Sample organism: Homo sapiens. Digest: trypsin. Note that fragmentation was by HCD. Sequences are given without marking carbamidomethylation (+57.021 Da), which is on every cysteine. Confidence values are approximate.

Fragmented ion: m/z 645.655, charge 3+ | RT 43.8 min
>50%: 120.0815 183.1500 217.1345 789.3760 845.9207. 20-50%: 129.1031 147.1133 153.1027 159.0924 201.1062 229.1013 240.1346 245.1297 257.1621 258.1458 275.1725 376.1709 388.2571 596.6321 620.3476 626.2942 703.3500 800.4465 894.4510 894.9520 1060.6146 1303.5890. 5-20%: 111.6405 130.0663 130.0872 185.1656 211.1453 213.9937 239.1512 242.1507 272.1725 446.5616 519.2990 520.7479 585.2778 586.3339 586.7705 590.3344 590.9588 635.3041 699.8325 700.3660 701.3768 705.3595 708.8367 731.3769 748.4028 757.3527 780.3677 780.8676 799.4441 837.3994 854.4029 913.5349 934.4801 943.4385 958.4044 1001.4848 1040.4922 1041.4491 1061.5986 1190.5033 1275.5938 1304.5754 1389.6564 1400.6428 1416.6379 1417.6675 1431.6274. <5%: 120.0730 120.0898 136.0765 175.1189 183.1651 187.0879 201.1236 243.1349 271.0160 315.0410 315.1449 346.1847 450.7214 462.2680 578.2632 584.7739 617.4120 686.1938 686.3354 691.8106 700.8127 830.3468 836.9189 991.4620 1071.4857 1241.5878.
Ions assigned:
  147.1133 y1
  275.1725 y2
  388.2571 y3
  519.2990 y4
  620.3476 y5
  748.4028 y6
  934.4801 y7
  703.3500 y11^2
  789.3760 y13^2
  845.9207 y14^2
  894.4510 y15^2
  596.6321 y15^3
  245.1297 b2
  1001.4848 b9
  708.8367 b12^2
  129.1031 y1-H2O
  130.0872 y1-NH3
  257.1621 y2-H2O
  258.1458 y2-NH3
  731.3769 y6-NH3
  780.3677 y13-H2O^2
  780.8676 y13-NH3^2
  836.9189 y14-H2O^2
  837.3994 y14-NH3^2
  585.2778 b10-H2O^2
  699.8325 b12-H2O^2
  217.1345 a2
  183.1500 int(PI-CO)
  211.1453 int(PI)
  242.1507 int(IQ)
  315.1449 int(WQ)
  120.0815 imm F
  159.0924 imm W
  894.9520 y15^2 M+1
Call: FPIGDREGEWQTMIQK - 0.99
Mods: none | Chemical formula: C86H131N23O26S | Calculated monoisotopic mass: 1933.9356 Da | Explained intensity: 60% | Bond coverage: 11 of 15 | Source protein: Ran-binding protein 9 (RANBP9, Q96S59) | Measured neutral mass: 1933.943 Da